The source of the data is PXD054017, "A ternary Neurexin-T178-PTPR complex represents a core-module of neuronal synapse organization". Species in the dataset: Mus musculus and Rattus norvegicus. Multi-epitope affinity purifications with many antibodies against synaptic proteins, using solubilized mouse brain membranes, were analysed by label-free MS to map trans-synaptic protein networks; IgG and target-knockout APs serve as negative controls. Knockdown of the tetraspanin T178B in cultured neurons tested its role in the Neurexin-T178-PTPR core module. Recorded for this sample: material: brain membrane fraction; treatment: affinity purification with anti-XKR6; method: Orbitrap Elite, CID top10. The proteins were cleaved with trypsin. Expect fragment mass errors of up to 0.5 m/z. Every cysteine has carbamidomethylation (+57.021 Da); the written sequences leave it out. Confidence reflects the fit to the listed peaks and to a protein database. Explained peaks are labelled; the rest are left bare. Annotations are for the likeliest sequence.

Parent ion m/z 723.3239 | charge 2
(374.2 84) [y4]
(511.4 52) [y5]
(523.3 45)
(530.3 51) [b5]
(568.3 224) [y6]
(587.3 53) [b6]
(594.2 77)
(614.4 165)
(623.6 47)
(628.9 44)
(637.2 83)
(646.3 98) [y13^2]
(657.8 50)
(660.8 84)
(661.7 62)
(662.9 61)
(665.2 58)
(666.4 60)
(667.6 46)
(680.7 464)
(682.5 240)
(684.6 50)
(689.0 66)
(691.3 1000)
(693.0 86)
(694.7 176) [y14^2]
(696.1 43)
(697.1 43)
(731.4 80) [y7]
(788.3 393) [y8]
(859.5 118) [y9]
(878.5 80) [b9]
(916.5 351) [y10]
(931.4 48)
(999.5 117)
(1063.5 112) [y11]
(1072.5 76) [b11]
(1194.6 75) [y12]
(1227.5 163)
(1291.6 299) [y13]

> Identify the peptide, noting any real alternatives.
{"GPPMM(ox)GAGYGHGAAR": "good", "GPPM(ox)MGAGYGHGAAR": "speculative"}
These differ only in where the modification sits.